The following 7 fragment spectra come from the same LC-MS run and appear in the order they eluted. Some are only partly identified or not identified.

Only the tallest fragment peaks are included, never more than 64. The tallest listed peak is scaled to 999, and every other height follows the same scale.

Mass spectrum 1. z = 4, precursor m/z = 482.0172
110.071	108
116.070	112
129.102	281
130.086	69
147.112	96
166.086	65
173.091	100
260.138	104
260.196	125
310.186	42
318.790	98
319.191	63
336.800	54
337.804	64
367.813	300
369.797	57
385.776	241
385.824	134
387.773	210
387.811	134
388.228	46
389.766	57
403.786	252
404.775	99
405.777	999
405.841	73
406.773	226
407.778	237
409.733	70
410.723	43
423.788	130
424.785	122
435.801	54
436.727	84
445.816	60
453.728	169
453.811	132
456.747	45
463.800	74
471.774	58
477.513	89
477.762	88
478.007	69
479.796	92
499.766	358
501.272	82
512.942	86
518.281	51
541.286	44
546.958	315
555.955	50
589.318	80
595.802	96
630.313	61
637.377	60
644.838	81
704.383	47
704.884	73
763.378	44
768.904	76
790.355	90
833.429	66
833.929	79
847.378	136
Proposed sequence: PRKPSAPKKGDSSAEELK
Reliability: high
Molecular formula: C82H141N25O28; Mass error: +1.0 ppm
Ions assigned:
147.112 → y1 +K
260.196 → y2 +L
518.281 → y4 +EE
589.318 → y5 +A
763.378 → y7 +SS
644.838 → y12^2
637.377 → b6
319.191 → b6^2
388.228 → b11^3
704.383 → b14^2 +SSA
768.904 → b15^2 +E
512.942 → b15^3
833.429 → b16^2 +E
555.955 → b16^3
129.102 → y1-18
130.086 → y1-17
310.186 → b6-18^2
477.513 → parent-18^4
477.762 → parent-17^4
704.884 → b14^2 isotope
833.929 → b16^2 isotope

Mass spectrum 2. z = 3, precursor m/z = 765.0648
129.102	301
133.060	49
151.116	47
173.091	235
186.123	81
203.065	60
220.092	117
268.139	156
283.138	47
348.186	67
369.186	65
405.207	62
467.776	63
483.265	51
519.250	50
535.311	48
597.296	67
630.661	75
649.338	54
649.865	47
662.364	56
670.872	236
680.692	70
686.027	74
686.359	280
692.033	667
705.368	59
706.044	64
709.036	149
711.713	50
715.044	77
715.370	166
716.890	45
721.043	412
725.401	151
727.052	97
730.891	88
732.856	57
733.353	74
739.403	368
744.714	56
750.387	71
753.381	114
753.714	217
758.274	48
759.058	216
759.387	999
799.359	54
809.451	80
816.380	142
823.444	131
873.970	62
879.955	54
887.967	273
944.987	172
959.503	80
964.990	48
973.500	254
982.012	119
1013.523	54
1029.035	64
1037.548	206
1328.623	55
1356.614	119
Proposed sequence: (-17.03)-QRTPKIQVYSRHPAENGKSN
Reliability: very high
Molecular formula: C98H157N33O31; Mass error: +0.1 ppm
Ions assigned:
133.060 → y1 +N
220.092 → y2 +S
348.186 → y3 +K
405.207 → y4 +G
519.250 → y5 +N
816.380 → y8 +PAE
1013.523 → y18^2
268.139 → b2 +(-17.03)-QR
369.186 → b3 +T
467.776 → b8^2
670.872 → b11^2 +YSR
739.403 → b12^2 +H
823.444 → b14^2 +PA
887.967 → b15^2 +E
944.987 → b16^2 +N
973.500 → b17^2 +G
1037.548 → b18^2 +K
203.065 → y2-17
799.359 → y8-17
662.364 → b11-17^2
730.891 → b12-17^2
964.990 → b17-17^2
1029.035 → b18-17^2
759.058 → parent-18^3
759.387 → parent-17^3
186.123 → int(GK)
597.296 → int(PAENGK)

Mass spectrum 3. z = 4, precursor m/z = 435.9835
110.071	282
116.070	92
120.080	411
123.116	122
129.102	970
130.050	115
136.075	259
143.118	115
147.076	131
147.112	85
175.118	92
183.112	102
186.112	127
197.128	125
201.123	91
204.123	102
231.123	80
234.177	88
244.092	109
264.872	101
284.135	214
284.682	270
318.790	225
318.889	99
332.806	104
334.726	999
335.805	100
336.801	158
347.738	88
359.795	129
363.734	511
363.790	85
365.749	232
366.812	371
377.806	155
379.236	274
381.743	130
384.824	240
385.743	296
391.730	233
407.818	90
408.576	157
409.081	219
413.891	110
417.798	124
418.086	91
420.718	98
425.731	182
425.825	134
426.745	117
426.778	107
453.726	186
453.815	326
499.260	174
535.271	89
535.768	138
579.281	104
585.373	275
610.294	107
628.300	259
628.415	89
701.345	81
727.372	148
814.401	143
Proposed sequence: INEVKTEISVESKHQ
Reliability: high
Molecular formula: C74H125N21O27; Mass error: -0.3 ppm
Ions assigned:
147.076 → y1 +Q
284.135 → y2 +H
499.260 → y4 +SK
628.300 → y5 +E
727.372 → y6 +V
814.401 → y7 +S
130.050 → y1-17
610.294 → y5-18
110.071 → immonium H

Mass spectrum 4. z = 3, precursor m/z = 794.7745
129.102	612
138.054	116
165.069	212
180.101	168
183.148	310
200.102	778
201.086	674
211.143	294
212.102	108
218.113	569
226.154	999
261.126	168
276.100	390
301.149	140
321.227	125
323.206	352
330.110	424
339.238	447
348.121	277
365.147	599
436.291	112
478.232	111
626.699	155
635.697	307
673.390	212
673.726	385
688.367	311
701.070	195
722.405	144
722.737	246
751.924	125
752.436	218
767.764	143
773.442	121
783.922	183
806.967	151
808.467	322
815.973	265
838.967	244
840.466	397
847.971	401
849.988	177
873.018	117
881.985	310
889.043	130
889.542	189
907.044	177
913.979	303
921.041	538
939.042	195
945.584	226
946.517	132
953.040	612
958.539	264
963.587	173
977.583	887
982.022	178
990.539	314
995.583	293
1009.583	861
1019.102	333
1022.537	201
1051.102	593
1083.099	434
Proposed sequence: unassigned

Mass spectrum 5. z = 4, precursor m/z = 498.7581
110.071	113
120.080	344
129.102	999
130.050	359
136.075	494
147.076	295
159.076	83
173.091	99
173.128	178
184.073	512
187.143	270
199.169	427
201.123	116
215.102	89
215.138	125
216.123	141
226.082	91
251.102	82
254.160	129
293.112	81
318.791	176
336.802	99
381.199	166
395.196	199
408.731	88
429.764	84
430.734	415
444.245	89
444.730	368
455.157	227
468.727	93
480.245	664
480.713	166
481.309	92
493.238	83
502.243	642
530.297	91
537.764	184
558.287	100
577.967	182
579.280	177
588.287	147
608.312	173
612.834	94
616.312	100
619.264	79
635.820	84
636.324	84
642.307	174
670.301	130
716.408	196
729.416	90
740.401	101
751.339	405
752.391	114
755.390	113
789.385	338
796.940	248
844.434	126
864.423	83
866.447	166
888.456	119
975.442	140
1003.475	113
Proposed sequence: ATLPNYEDVATFLRVDPA
Reliability: low
Ions assigned:
173.091 → b2 +AT
789.385 → b7
1003.475 → b9 +DV
480.245 → b5-17
120.080 → immonium F
136.075 → immonium Y

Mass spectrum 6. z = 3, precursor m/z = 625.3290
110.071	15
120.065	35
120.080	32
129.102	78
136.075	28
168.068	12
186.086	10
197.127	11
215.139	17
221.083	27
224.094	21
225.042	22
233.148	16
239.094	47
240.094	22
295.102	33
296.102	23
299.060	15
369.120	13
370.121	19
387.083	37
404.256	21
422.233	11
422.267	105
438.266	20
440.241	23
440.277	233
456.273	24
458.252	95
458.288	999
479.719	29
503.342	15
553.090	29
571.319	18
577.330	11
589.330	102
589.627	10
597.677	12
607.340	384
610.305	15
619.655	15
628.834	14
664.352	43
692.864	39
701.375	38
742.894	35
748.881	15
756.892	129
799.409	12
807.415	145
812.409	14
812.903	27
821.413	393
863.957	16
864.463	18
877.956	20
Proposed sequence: QQTRRWWTLAGQEIT
Reliability: high
Molecular formula: C83H128N26O24; Mass error: +3.0 ppm
Ions assigned:
120.065 → y1 +T
233.148 → y2 +I
628.834 → b9^2
664.352 → b10^2 +A
692.864 → b11^2 +G
756.892 → b12^2 +Q
821.413 → b13^2 +E
877.956 → b14^2 +I
215.139 → y2-18
240.094 → b2-17
812.409 → b13-18^2
812.903 → b13-17^2
619.655 → parent-17^3

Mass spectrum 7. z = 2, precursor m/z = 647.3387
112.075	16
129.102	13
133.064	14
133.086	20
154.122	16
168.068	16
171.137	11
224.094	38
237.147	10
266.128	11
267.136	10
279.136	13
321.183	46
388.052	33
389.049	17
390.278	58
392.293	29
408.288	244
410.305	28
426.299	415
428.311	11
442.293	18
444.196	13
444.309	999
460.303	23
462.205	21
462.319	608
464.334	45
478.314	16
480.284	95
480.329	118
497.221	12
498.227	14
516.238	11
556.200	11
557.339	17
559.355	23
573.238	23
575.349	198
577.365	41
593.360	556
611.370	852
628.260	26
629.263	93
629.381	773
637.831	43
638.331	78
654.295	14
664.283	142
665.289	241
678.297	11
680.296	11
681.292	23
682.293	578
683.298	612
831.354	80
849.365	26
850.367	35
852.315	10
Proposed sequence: no reliable match

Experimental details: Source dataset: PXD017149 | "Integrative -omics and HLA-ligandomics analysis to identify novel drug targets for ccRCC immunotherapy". Sample species: Homo sapiens. Recorded for this sample: material: tumor tissue; clinical group: clear cell renal cell carcinoma; extract: HLA class II peptides (Tü39 and L243 immunoprecipitation). These are peptides measured without any protease digest. Acquisition details: instrument LTQ Orbitrap, fragmentation HCD.